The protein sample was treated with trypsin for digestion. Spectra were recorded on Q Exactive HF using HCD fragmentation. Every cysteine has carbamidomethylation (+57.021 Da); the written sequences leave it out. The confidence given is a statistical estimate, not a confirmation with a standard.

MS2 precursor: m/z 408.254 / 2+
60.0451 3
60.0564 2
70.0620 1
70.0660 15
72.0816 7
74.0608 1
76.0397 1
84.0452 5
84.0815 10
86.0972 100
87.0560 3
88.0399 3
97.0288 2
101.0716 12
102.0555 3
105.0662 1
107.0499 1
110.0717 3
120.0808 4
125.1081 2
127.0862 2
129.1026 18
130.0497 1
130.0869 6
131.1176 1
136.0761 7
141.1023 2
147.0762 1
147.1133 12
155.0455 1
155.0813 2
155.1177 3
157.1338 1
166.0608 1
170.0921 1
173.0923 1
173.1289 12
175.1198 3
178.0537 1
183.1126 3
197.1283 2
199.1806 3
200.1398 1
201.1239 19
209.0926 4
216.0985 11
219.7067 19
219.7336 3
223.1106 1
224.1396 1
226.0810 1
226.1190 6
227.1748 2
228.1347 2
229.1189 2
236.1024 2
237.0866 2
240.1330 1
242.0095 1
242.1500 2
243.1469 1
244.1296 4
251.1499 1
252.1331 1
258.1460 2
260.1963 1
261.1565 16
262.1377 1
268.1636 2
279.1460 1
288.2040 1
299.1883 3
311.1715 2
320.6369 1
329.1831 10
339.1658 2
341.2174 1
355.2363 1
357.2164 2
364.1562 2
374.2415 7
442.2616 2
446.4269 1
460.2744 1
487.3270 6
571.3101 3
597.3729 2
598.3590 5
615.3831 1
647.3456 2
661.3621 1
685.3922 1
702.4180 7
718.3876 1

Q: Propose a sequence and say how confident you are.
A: LSQLLNK, probability 99%

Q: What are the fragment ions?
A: 60.0451: Imm-S; 84.0452: Imm-Q-NH3; 84.0815: Imm-K-NH3; 86.0972: Imm-L/I; 87.0560: Imm-N; 101.0716: Imm-Q; 129.1026: y1-H2O; 130.0869: y1-NH3; 147.1133: y1; 173.1289: a2; 183.1126: b2-H2O; 199.1806: internal-LL-CO; 200.1398: internal-LN-CO; 201.1239: b2; 216.0985: internal-SQ; 227.1748: internal-LL; 228.1347: internal-LN; 242.1500: internal-QL; 243.1469: y2-H2O; 244.1296: y2-NH3; 261.1565: y2; 311.1715: b3-H2O; 329.1831: b3; 341.2174: internal-LLN; 355.2363: internal-QLL; 357.2164: y3-NH3; 374.2415: y3; 487.3270: y4; 598.3590: y5-NH3; 615.3831: y5; 685.3922: y6-NH3; 702.4180: y6